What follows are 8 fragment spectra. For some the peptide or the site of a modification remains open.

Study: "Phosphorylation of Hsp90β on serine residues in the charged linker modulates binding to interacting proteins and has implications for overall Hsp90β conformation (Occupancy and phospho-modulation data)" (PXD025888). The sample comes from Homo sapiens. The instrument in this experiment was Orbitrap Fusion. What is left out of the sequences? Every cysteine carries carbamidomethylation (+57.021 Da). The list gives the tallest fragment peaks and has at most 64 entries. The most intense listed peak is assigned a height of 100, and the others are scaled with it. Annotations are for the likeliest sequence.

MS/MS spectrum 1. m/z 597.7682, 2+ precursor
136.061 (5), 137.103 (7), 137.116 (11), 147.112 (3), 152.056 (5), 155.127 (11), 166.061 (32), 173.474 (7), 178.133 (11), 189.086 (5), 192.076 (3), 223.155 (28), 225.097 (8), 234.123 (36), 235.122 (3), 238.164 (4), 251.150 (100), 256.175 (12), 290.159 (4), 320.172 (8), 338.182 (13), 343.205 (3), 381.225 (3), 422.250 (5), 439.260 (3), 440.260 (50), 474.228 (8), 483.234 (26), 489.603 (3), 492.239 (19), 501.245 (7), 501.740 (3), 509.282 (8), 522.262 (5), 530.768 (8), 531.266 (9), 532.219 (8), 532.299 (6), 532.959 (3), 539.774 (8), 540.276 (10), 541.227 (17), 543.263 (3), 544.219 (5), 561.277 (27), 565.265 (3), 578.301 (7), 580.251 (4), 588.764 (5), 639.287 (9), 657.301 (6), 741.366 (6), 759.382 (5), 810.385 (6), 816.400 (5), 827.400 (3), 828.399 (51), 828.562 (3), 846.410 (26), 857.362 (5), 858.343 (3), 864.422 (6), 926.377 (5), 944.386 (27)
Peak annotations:
m/z 155.127: y1
m/z 256.175: y2
m/z 343.205: y3
m/z 440.260: y4
m/z 944.386: y8
m/z 541.227: y9++
m/z 251.150: b2
m/z 338.182: b3
m/z 501.245: b4
m/z 137.116: y1-H2O
m/z 238.164: y2-H2O
m/z 422.250: y4-H2O
m/z 509.282: y5-H3PO4
m/z 759.382: y7-H3PO4
m/z 846.410: y8-H3PO4
m/z 926.377: y8-H2O
m/z 492.239: y9-H3PO4++
m/z 532.219: y9-H2O++
m/z 320.172: b3-H2O
m/z 483.234: b4-H2O
m/z 657.301: b6-H3PO4
m/z 223.155: a2
m/z 588.764: p-H2O++
m/z 189.086: int ST
m/z 225.097: int HS
Peptide call: LHSYSS[Phospho]PSTK[Label:13C(6)15N(2)]
Reliability: 0.95
Runners-up: LHSYS[Phospho]SPSTK[Label:13C(6)15N(2)] (confidence 0.05)
Molecular formula: C42[13C]6H76N11[15N]2O20P
Error: +0.8 ppm
Species: Homo sapiens
Order taken from the database: S5-S6

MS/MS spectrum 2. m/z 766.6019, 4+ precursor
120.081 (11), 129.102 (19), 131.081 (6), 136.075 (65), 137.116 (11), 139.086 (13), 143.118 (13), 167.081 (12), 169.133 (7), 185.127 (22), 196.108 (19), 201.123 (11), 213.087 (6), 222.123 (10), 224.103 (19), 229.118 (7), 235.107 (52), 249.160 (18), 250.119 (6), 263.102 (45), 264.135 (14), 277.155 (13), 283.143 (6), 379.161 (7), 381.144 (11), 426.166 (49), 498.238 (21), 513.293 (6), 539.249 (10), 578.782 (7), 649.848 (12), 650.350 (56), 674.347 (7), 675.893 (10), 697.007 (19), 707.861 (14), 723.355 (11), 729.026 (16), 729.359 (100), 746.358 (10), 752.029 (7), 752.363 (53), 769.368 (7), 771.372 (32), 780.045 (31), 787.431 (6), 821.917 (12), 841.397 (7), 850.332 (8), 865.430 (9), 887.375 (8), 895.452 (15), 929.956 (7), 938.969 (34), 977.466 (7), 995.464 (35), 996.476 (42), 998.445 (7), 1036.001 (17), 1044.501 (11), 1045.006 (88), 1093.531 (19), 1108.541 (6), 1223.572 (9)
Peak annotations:
m/z 185.127: y1
m/z 513.293: y8++
m/z 650.350: y10++
m/z 707.861: y11++
m/z 821.917: y13++
m/z 895.452: y14++
m/z 938.969: y15++
m/z 996.476: y16++
m/z 1045.006: y17++
m/z 697.007: y17+++
m/z 1093.531: y18++
m/z 729.359: y18+++
m/z 263.102: b2
m/z 426.166: b3
m/z 539.249: b4
m/z 929.956: y15-H2O++
m/z 1036.001: y17-H2O++
m/z 235.107: a2
m/z 201.123: int LD-CO
m/z 213.087: int PD
m/z 229.118: int LD
m/z 249.160: int YL-CO
m/z 277.155: int YL
m/z 120.081: imm(F)
m/z 136.075: imm(Y)
Peptide call: DFYLATS[Phospho]PPDSFLDDHHLTR[Label:13C(6)15N(4)]PHPER[Label:13C(6)15N(4)]
Reliability: 0.90
Runners-up: DFYLAT[Phospho]SPPDSFLDDHHLTR[Label:13C(6)15N(4)]PHPER[Label:13C(6)15N(4)] (confidence 0.10)
Molecular formula: C121[13C]12H192N29[15N]8O44P
Error: -1.4 ppm
Species: Homo sapiens
Order taken from the database: D1-F2, A5-S7, L13-D14, L18-E24

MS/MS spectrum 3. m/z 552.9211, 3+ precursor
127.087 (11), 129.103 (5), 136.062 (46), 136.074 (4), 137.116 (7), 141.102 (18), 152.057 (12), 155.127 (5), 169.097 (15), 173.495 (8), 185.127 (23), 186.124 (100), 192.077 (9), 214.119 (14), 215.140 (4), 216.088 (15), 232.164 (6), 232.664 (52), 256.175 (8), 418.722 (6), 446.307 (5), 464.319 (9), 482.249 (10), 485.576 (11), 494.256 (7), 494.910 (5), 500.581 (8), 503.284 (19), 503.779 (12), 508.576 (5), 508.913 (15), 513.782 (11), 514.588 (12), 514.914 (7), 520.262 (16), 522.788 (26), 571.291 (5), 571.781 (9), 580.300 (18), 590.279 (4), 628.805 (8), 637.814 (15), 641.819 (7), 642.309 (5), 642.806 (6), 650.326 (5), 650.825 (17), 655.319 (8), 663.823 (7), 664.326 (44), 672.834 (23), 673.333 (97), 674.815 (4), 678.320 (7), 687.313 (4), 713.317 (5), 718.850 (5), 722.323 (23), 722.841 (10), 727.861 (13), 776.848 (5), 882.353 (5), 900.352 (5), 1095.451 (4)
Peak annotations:
m/z 185.127: y1
m/z 464.319: y3
m/z 232.664: y3++
m/z 571.781: y8++
m/z 722.323: y11++
m/z 514.914: y12+++
m/z 214.119: b2
m/z 446.307: y3-H2O
m/z 522.788: y8-H3PO4++
m/z 580.300: y9-H3PO4++
m/z 637.814: y10-H3PO4++
m/z 673.333: y11-H3PO4++
m/z 713.317: y11-H2O++
m/z 1095.451: b10-H3PO4
m/z 186.124: a2
m/z 520.262: p-H3PO4+++
Peptide call: NVADDTR[Label:13C(6)15N(4)]S[Phospho]EDLR[Label:13C(6)15N(4)]R[Label:13C(6)15N(4)]
Reliability: 0.75
Runners-up: NVADDT[Phospho]R[Label:13C(6)15N(4)]SEDLR[Label:13C(6)15N(4)]R[Label:13C(6)15N(4)] (confidence 0.25)
Species: Homo sapiens

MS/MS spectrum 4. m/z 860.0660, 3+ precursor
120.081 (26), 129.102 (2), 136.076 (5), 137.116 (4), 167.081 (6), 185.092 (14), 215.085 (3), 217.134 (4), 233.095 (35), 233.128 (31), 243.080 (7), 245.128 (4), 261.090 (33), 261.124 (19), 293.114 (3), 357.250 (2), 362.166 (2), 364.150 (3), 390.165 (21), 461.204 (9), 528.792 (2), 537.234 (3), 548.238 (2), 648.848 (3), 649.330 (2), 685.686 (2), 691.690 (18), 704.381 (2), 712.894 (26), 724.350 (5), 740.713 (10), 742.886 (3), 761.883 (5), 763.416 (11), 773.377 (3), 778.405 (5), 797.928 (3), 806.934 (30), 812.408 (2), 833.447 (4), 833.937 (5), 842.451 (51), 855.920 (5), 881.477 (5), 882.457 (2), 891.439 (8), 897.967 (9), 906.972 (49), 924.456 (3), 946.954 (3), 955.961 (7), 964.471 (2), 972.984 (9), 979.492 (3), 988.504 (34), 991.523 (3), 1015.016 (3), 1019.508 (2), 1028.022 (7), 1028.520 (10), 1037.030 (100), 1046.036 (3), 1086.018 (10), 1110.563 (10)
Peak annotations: none
Peptide call: not identified

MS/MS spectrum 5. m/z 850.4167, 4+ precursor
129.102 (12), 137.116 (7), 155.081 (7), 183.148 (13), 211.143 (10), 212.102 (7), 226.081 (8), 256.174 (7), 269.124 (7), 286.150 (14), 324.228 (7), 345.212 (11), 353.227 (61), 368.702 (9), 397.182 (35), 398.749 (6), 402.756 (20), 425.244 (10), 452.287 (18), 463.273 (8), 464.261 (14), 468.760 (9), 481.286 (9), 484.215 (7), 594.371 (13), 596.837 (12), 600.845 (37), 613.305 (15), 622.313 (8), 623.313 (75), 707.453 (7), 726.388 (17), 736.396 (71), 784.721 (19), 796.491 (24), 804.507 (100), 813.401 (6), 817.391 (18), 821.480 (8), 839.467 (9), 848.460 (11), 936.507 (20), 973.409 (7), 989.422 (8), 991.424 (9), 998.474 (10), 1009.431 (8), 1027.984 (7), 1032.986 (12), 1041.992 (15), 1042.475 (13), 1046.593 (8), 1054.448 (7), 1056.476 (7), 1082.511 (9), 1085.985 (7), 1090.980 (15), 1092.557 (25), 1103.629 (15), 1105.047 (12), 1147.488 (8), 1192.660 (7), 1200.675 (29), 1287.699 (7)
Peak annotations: none
Peptide call: none found

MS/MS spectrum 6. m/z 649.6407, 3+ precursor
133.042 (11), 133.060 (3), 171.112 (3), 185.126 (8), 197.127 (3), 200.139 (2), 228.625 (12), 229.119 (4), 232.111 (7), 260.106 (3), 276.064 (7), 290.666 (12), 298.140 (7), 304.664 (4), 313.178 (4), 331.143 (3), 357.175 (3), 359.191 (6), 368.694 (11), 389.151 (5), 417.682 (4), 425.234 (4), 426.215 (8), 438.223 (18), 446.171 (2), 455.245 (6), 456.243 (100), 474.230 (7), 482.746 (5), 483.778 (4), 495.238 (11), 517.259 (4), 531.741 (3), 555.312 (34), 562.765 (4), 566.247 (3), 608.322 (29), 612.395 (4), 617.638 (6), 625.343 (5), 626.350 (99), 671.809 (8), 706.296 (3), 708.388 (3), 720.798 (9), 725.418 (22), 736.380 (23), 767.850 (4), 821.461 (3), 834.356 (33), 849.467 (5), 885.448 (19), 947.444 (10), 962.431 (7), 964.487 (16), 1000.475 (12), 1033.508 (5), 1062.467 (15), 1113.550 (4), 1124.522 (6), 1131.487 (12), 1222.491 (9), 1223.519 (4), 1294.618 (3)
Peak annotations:
m/z 185.126: y1
m/z 359.191: y3
m/z 456.243: y4
m/z 228.625: y4++
m/z 555.312: y5
m/z 626.350: y6
m/z 725.418: y7
m/z 885.448: y8
m/z 1000.475: y9
m/z 1113.550: y10
m/z 426.215: b3
m/z 706.296: b5
m/z 834.356: b6
m/z 417.682: b6++
m/z 947.444: b7
m/z 1062.467: b8
m/z 531.741: b8++
m/z 1222.491: b9
m/z 708.388: y7-NH3
m/z 495.238: b4-H3PO4
m/z 608.322: b5-H3PO4
m/z 304.664: b5-H3PO4++
m/z 736.380: b6-H3PO4
m/z 368.694: b6-H3PO4++
m/z 849.467: b7-H3PO4
m/z 425.234: b7-H3PO4++
m/z 964.487: b8-H3PO4
m/z 482.746: b8-H3PO4++
m/z 1124.522: b9-H3PO4
m/z 562.765: b9-H3PO4++
m/z 1294.618: b11-H3PO4
m/z 171.112: int VA
m/z 197.127: int VP
m/z 229.119: int LD
m/z 232.111: int MQ-CO
m/z 260.106: int MQ
m/z 276.064: int DC
m/z 331.143: int CVA
m/z 357.175: int QLD
m/z 389.151: int LDC
m/z 446.171: int DCVA
m/z 133.042: imm(C(cam))
Peptide call: R[Label:13C(6)15N(4)]MQS[Phospho]LQLDCVAVPSSR[Label:13C(6)15N(4)]
Reliability: 0.99
Molecular formula: C63[13C]12H132N17[15N]8O28PS2
Error: -0.8 ppm
Species: Homo sapiens
Order taken from the database: R1-Q3, S4-L5

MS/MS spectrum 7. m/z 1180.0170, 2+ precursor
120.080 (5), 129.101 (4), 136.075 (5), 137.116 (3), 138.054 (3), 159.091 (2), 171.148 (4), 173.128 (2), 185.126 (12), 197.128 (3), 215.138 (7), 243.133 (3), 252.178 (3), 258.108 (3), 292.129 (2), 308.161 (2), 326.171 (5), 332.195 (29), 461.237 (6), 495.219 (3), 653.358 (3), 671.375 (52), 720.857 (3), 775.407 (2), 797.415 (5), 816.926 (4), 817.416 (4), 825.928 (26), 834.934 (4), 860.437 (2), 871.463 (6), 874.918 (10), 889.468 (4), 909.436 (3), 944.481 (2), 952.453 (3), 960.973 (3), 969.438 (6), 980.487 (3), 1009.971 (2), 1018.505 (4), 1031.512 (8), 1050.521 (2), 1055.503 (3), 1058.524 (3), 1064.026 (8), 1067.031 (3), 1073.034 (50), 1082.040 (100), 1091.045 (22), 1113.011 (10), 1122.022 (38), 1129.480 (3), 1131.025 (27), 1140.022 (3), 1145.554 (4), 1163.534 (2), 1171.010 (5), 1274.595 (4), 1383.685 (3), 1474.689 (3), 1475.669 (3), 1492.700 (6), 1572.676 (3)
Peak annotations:
m/z 185.126: y1
m/z 332.195: y2
m/z 461.237: y3
m/z 671.375: y5
m/z 1129.480: y9
m/z 874.918: y14++
m/z 243.133: b2
m/z 653.358: y5-H2O
m/z 797.415: y7-H3PO4
m/z 944.481: y8-H3PO4
m/z 1031.512: y9-H3PO4
m/z 1145.554: y10-H3PO4
m/z 1274.595: y11-H3PO4
m/z 720.857: y12-H3PO4++
m/z 825.928: y14-H3PO4++
m/z 909.436: y15-H3PO4++
m/z 1009.971: y17-H3PO4++
m/z 889.468: b8-H3PO4
m/z 969.438: b8-H2O
m/z 1018.505: b9-H3PO4
m/z 215.138: a2
m/z 1131.025: p-H3PO4++
m/z 1171.010: p-H2O++
m/z 292.129: int SFG
m/z 120.080: imm(F)
Peptide call: ELSNS[Phospho]PLR[Label:13C(6)15N(4)]ENSFGS[Phospho]PLEFR[Label:13C(6)15N(4)]
Reliability: 0.85
Runners-up: ELS[Phospho]NSPLR[Label:13C(6)15N(4)]ENSFGS[Phospho]PLEFR[Label:13C(6)15N(4)] (confidence 0.10)
Molecular formula: C83[13C]12H149N19[15N]8O38P2
Error: -0.1 ppm
Species: Homo sapiens
Order taken from the database: E1-L2, S3-S5, P6-N10, S11-S14, P15-L16

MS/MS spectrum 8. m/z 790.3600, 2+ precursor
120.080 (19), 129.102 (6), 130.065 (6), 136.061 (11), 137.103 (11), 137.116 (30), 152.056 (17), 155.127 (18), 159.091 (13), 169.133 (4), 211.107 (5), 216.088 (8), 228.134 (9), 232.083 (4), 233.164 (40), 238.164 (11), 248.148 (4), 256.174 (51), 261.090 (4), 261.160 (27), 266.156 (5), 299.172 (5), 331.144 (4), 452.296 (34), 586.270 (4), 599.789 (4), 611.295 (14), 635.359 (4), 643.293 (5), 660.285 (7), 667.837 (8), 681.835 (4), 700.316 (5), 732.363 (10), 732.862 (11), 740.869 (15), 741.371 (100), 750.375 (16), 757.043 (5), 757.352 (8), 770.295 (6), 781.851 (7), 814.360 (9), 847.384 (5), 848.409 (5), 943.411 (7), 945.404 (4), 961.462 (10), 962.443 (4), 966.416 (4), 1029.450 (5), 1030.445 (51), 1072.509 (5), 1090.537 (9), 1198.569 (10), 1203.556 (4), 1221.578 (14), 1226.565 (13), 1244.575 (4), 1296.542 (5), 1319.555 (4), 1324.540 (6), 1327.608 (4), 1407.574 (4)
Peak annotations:
m/z 155.127: y1
m/z 256.174: y2
m/z 452.296: y4
m/z 1319.555: y10
m/z 660.285: y10++
m/z 261.160: b2
m/z 847.384: b6
m/z 1324.540: b10
m/z 137.116: y1-H2O
m/z 238.164: y2-H2O
m/z 635.359: y6-H3PO4
m/z 1090.537: y9-H3PO4
m/z 1221.578: y10-H3PO4
m/z 611.295: y10-H3PO4++
m/z 667.837: y11-H3PO4++
m/z 943.411: b7-H2O
m/z 1030.445: b8-H3PO4
m/z 1226.565: b10-H3PO4
m/z 1327.608: b11-H3PO4
m/z 1407.574: b11-H2O
m/z 233.164: a2
m/z 1296.542: a10
m/z 741.371: p-H3PO4++
m/z 781.851: p-NH3++
m/z 261.090: int ME
m/z 120.080: imm(F)
Peptide call: FLMECR[Label:13C(6)15N(4)]NS[Phospho]PVTK[Label:13C(6)15N(2)]
Reliability: 0.98
Molecular formula: C51[13C]12H105N12[15N]6O22PS2
Error: -0.0 ppm
Species: Homo sapiens
Order taken from the database: F1-L2, M3-R6, N7-S8, P9-V10